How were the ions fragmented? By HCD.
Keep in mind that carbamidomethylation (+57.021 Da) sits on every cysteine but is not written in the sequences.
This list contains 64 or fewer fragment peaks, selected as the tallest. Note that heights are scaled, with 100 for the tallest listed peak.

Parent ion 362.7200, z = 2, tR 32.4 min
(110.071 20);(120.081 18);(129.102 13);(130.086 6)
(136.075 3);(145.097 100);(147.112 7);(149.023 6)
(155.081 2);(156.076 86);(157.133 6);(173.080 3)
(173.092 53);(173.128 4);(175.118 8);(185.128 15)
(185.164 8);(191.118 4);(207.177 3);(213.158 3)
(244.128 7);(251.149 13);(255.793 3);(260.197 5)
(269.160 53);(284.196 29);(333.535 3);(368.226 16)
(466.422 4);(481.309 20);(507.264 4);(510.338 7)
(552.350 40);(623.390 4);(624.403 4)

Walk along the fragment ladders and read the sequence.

The precursor m/z of 362.7200 at charge 2+ translates to a neutral mass of 723.425 Da.

y ladder from the C-terminus, baseline water + proton = 19.018:
y1 156.076: +137.058 = H
y2 269.160: +113.084 = L/I
y3 368.226: +99.066 = V
y4 481.309: +113.083 = L/I
y5 552.350: +71.041 = A
y6 623.390: +71.040 = A
Interval from the last y ion to the full peptide (MH+): 101.04 = T

b ladder as read from the N-terminus, with a proton (1.007) as the base:
b2 173.092: +172.085 = a gap, perhaps A + T
b3 244.128: +71.036 = A

The matched peptide is TAALVLH, calculated mass 723.428 Da. Caveat: nothing in these steps tells L from I.

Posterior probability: 99%
Ions assigned: 110.071 = imm. H, 145.097 = a2, 155.081 = b2-H2O, 156.076 = y1, 157.133 = internal-AL-CO, 173.092 = b2, 185.128 = internal-AL, 185.164 = internal-LV-CO, 213.158 = internal-LV, 244.128 = b3, 251.149 = y2-H2O, 269.160 = y2, 284.196 = internal-ALV, 368.226 = y3, 481.309 = y4, 552.350 = y5, 623.390 = y6